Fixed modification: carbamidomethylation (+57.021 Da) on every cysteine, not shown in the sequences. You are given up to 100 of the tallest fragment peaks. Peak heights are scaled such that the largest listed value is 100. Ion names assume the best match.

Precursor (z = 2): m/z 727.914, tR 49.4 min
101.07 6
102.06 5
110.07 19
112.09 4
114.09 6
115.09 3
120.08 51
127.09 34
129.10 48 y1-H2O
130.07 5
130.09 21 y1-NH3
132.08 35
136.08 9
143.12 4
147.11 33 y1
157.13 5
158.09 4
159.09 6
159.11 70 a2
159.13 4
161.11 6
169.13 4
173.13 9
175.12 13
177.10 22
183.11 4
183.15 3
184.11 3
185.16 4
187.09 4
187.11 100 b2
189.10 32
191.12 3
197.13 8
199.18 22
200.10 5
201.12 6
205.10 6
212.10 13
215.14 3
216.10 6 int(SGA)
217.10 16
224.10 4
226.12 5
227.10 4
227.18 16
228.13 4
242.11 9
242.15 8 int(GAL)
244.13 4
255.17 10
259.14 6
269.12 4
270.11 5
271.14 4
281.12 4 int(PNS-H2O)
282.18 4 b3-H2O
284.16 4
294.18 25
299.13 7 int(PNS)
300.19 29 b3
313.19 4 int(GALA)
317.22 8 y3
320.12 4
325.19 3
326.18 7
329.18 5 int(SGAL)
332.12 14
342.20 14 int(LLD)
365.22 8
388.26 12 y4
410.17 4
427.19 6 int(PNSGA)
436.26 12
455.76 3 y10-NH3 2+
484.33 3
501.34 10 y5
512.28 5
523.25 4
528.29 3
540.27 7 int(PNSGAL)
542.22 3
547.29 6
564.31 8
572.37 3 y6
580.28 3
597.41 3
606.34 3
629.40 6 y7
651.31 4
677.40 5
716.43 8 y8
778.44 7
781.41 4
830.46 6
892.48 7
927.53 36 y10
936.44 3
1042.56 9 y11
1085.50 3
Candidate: SVLLDPNSGALAGLK
Certainty: near certain, 99%
Calculated monoisotopic mass: 1453.8140 Da | Explained intensity: 42% | Cleavages seen: 11 of 14 | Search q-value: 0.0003 | Order taken from the database: S1-V2, P6-N7, G13-L14

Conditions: Enzyme used for proteolysis: trypsin. Ion dissociation was performed by HCD.